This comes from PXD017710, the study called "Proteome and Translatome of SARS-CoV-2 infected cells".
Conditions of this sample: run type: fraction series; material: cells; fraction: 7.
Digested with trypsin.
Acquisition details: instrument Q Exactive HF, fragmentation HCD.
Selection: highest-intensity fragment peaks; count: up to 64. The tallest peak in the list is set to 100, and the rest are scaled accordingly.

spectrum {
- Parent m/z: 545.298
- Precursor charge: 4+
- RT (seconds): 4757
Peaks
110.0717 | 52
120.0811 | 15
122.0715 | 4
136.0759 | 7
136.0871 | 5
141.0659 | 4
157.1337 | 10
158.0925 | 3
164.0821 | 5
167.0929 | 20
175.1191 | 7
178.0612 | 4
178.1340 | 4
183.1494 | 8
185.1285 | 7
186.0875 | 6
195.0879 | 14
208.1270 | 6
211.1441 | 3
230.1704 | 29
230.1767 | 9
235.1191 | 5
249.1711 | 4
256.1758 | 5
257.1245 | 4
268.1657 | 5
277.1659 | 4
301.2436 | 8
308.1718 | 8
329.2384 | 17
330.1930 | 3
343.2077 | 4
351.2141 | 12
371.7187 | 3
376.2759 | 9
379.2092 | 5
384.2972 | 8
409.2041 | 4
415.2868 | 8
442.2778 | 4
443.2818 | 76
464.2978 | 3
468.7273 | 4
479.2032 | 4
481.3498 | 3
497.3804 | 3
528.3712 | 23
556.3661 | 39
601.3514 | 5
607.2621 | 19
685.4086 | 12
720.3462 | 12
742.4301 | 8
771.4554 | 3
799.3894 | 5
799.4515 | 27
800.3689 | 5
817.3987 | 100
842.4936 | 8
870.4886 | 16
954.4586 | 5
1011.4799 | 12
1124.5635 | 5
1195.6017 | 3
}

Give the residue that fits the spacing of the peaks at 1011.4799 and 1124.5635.
Gap of 113.0836 observed, consistent with residue mass 113.0841 for leucine or isoleucine (L/I).

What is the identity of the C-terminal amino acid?
Arginine (R).

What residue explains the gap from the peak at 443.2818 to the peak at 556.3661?
Gap 113.0843: leucine or isoleucine (L/I), residue mass 113.0841.

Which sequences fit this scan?
#1 [+229.1629]-VNIEGGAIALGHPLGASGC[+57.0215]R: high

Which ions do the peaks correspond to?
110.0717: imm. H, 157.1337: int(AI-CO), 158.0925: y1-NH3, 167.0929: int(GH-CO), 175.1191: y1, 183.1494: int(PL-CO), 185.1285: int(AI), 186.0875: int(GGA), 195.0879: int(GH), 211.1441: int(PL), 230.1704: intact tag, 235.1191: int(HP), 268.1657: int(PLG), 301.2436: a1, 308.1718: int(LGH), 329.2384: b1, 379.2092: int(ALGH), 409.2041: y8²⁺, 415.2868: a2, 443.2818: b2, 468.7273: y9-H2O²⁺, 479.2032: y4, 528.3712: a3, 556.3661: b3, 607.2621: y6, 685.4086: b4, 720.3462: y7, 742.4301: b5, 771.4554: a6, 799.3894: y8-H2O, 799.4515: b6, 800.3689: y8-NH3, 817.3987: y8, 842.4936: a7, 870.4886: b7, 954.4586: y9, 1011.4799: y10, 1124.5635: y11, 1195.6017: y12

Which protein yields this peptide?
Acetyl-CoA acetyltransferase, cytosolic (ACAT2, Q9BWD1), residues 342 to 361.

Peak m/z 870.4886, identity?
At m/z 870.4886: b7, corresponding to the first 7 residues (VNIEGGA), charge 1+.

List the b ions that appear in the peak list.
b1, b2, b3, b4, b5, b6 and b7.